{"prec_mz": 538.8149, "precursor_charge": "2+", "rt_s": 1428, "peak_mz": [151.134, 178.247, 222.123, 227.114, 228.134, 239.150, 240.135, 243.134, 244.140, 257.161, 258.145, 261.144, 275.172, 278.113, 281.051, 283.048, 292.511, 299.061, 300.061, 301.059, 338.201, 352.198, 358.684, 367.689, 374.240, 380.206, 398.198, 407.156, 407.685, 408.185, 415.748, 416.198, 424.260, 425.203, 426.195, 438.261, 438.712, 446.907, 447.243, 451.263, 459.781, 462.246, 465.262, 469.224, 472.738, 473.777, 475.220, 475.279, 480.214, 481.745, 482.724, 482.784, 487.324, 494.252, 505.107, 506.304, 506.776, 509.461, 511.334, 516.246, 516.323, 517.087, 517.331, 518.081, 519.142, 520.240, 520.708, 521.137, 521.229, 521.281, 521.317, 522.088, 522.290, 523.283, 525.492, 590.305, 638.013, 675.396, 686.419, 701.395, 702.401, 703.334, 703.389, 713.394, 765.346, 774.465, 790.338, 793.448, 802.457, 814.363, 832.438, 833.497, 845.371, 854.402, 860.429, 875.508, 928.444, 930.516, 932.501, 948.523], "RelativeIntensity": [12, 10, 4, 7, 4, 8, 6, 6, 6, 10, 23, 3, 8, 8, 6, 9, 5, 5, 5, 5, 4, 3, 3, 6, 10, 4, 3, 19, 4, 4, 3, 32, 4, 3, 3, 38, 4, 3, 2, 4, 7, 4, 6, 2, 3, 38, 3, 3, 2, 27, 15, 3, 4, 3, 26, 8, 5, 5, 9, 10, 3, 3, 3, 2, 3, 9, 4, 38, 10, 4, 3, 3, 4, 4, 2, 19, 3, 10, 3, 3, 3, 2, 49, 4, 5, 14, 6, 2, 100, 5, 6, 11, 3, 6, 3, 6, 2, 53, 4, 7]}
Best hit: SRFAQIVQK
Match probability: 99%
Molecular formula: C48H81N15O13; Precursor error: +1.3 ppm; Explained intensity: 36%; Protein match: Mitochondrial import inner membrane translocase subunit Tim8 B (TIMM8B, Q9Y5J9); Residues the ladder does not order: S1-R2
What each peak is: 227.114 (b2-NH3); 244.140 (b2); 257.161 (y2-H2O); 258.145 (y2-NH3); 275.172 (y2); 352.198 (b6^2); 374.240 (y3); 462.246 (b4); 487.324 (y4); 590.305 (b5); 675.396 (a6); 686.419 (y6); 703.389 (b6); 774.465 (a7); 802.457 (b7); 930.516 (b8)

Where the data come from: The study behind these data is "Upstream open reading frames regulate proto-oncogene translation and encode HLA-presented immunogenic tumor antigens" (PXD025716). The material is from Homo sapiens. Sample details: material: CD34-enriched hematopoietic progenitor cells from mobilized blood; clinical group: benign (no hematological malignancy); extract: HLA class I peptides (W6/32 immunoaffinity); method: nano-LC-MS/MS, Orbitrap Fusion Lumos, CID, positive. The spectra come from peptides that were not subjected to protease digestion. Method used for fragmentation: CID.